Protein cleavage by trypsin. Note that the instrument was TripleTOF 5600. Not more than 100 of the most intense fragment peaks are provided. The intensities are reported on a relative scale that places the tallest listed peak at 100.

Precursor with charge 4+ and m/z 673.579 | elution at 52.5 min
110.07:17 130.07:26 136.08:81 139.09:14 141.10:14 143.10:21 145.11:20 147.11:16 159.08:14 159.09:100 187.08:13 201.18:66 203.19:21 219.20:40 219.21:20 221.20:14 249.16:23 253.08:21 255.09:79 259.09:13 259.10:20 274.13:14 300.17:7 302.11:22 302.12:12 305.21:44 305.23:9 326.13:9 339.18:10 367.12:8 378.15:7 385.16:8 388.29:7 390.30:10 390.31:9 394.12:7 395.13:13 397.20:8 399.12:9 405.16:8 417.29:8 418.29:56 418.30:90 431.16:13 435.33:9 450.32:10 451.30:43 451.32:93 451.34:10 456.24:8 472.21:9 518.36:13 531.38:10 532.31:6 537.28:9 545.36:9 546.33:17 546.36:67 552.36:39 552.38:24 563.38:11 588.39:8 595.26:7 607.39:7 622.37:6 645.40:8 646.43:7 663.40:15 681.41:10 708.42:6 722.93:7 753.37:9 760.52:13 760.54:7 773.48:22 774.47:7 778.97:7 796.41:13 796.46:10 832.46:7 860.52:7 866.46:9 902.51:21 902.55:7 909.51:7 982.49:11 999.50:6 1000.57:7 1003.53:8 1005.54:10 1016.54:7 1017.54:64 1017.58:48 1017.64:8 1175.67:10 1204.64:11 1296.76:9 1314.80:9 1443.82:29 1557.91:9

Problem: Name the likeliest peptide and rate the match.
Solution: [iTRAQ8plex]-LQQVEDWLYDDGEDETK[iTRAQ8plex] (confidence 99%)

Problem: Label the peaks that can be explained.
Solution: 136.08 imm(Y) | 159.09 imm(W) | 390.31 a(1) | 418.30 b(1) | 431.16 int EDW | 451.32 y(1) | 472.21 int QVED | 518.36 a(2) | 546.36 b(2) | 552.36 y(2) | 646.43 a(3) | 663.40 y(3)-H2O | 681.41 y(3) | 773.48 b(4) | 902.51 b(5) | 982.49 y(6) | 1017.54 b(6)

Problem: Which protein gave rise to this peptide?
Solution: Uncharacterized protein (Ahy_A09g046565, A0A445BQ62), residues 658 to 674.

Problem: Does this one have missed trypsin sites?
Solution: Count: 0.

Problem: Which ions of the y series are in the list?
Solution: y1, y2, y3 and y6.